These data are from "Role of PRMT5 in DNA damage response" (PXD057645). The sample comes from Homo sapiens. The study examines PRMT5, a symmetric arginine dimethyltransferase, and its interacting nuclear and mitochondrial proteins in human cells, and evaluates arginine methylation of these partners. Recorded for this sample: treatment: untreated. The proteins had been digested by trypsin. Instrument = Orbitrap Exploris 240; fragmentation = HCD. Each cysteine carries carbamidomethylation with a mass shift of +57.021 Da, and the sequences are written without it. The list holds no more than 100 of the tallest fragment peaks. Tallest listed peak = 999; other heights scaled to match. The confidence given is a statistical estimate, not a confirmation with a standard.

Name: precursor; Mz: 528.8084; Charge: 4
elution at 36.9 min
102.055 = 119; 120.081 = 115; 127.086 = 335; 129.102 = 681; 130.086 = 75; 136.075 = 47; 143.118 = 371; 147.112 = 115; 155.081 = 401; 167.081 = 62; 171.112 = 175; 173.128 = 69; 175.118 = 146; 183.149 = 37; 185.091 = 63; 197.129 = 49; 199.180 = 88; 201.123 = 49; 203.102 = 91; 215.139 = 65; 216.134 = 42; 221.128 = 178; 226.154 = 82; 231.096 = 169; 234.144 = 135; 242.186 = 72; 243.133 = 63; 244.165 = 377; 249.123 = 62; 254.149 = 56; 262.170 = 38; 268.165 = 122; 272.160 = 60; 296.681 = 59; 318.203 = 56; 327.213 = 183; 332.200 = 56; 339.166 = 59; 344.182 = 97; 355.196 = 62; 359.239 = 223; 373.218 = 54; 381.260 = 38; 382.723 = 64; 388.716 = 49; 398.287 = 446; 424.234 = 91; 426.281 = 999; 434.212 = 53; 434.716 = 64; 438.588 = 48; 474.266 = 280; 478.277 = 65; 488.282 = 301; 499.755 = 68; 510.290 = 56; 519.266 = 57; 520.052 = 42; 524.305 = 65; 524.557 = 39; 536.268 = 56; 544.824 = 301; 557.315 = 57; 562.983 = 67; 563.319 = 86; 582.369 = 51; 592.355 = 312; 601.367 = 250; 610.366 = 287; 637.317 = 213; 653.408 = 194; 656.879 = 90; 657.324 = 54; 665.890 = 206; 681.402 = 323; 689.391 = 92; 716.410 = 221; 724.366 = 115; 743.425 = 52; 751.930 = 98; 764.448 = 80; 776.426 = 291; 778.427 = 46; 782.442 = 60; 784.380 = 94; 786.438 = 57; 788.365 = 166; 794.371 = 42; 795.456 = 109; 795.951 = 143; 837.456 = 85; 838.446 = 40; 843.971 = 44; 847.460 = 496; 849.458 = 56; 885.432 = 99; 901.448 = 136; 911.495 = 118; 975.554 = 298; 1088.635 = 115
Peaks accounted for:
102.055 imm. E
127.086 b2-NH3++
143.118 IG-CO internal
167.081 PS-H2O internal
171.112 IG internal
175.118 y1
185.091 PS internal
197.129 VP internal
203.102 TE-CO internal
215.139 EI-CO internal
216.134 SK internal
231.096 TE internal
242.186 IK internal
243.133 EI internal
254.149 GVP internal
262.170 b5++
296.681 b6-H2O++
327.213 b3
332.200 b7-H2O++
344.182 TEI internal
355.196 VPSA internal
359.239 y3
382.723 b8-H2O++
388.716 y7++
398.287 a4
424.234 y8++
426.281 b4
474.266 y4
488.282 y9++
524.305 prec-H2O++++
524.557 prec-H2O++++ 13C
544.824 y10++
562.983 y16+++
563.319 y16+++ 13C
582.369 a6
592.355 b6-H2O
601.367 y11++
610.366 b6
653.408 a7
656.879 y12-H2O++
665.890 y12++
681.402 b7
689.391 y6
716.410 y13++
751.930 y14++
776.426 y7
786.438 y15-H2O++
843.971 y16++
847.460 y8
911.495 b9
975.554 y9
1088.635 y10
Match: RIGVPSATEIIKASSKDAIR, probability 99%
Calculated monoisotopic mass: 2111.2063 Da | Precursor mass error: -0.8 ppm | Backbone bonds with an ion: 15 of 19 | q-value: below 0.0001 | Taxon: Homo sapiens | Measured neutral mass: 2111.204 Da